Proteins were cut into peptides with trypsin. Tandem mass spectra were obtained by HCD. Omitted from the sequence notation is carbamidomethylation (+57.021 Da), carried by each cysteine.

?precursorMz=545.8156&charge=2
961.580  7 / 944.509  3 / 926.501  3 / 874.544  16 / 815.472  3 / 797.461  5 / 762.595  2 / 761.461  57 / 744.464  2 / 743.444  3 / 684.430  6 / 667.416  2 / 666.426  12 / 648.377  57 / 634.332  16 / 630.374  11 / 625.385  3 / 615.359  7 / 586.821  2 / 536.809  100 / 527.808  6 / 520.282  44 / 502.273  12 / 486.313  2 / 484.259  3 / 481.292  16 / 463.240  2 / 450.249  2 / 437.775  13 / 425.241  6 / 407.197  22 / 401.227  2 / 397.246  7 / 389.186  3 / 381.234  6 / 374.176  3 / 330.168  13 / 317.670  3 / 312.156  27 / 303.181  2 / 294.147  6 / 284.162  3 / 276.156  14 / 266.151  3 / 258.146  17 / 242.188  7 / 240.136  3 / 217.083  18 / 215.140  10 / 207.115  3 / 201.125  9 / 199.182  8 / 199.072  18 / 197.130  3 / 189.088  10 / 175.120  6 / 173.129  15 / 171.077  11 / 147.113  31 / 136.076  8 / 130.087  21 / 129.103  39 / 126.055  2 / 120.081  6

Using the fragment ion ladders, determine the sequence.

The uncharged mass of the precursor at m/z 545.8156 (2+) is 1089.617 Da.

y series from the C-terminal end, starting value H2O + H+ (19.018):
y1 147.113: +128.095 = K
y2 276.156: +129.043 = E
y3 407.197: +131.041 = M
y4 520.282: +113.085 = L/I
y5 648.377: +128.095 = K
y6 761.461: +113.084 = L/I
y7 874.544: +113.083 = L/I
y8 961.580: +87.036 = S
End of the y ladder to MH+: 129.04 = E

b fragments, read from the N-terminus, starting with one proton (1.007):
b2 217.083: +216.076 = a gap (could be D + T, or E + S, in either order)
b3 330.168: +113.085 = L/I
b? 684.430: +354.262 = residues not identified by this step
b? 815.472: +131.042 = M
b? 944.509: +129.037 = E
Gap between the last b ion and the whole peptide (MH+, less water): 128.10 = K

The peptide comes out as ESIIKLMEK, calculated mass 1089.610 Da. The masses do not tell L from I, so that choice is not read from the ladders.

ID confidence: almost certain
Ion assignments: 147.11 is y1, 276.16 is y2, 407.20 is y3, 520.28 is y4, 648.38 is y5, 761.46 is y6, 381.23 is y6²⁺, 874.54 is y7, 437.78 is y7²⁺, 961.58 is y8, 481.29 is y8²⁺, 217.08 is b2, 330.17 is b3, 684.43 is b6, 815.47 is b7, 944.51 is b8, 129.10 is y1-H2O, 130.09 is y1-NH3, 258.15 is y2-H2O, 389.19 is y3-H2O, 502.27 is y4-H2O, 743.44 is y6-H2O, 199.07 is b2-H2O, 312.16 is b3-H2O, 425.24 is b4-H2O, 666.43 is b6-H2O, 797.46 is b7-H2O, 926.50 is b8-H2O, 189.09 is a2, 536.81 is prec-H2O²⁺, 173.13 is internal SI-CO, 201.13 is internal SI, 242.19 is internal IK, 374.18 is internal LME, 486.31 is internal IKLM